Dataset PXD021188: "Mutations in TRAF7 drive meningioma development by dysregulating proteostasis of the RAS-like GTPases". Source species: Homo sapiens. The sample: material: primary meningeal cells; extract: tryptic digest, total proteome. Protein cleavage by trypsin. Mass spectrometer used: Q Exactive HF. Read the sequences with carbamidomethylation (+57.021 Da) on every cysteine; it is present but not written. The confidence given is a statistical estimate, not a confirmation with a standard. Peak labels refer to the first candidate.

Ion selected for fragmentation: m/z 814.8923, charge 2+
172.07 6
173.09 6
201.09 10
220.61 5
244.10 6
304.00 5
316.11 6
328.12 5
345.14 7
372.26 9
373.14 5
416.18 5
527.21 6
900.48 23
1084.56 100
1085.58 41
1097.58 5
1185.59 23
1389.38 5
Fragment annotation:
173.09	a2
201.09	b2
316.11	b3
345.14	a4
372.26	y3
373.14	b4
527.21	b6-H2O
900.48	y8
1084.56	y10
1185.59	y11
Hits:
  AEDGATPSPSNETPKK	good
Formula: C67H109N19O28; Calculated mass: 1627.7689 Da; Error: +0.7 ppm; Intensity explained: 70%; Bond coverage: 7 of 15; Protein: Myristoylated alanine-rich C-kinase substrate (MARCKS, P29966); Location: 138-153; Precursor neutral mass: 1627.770 Da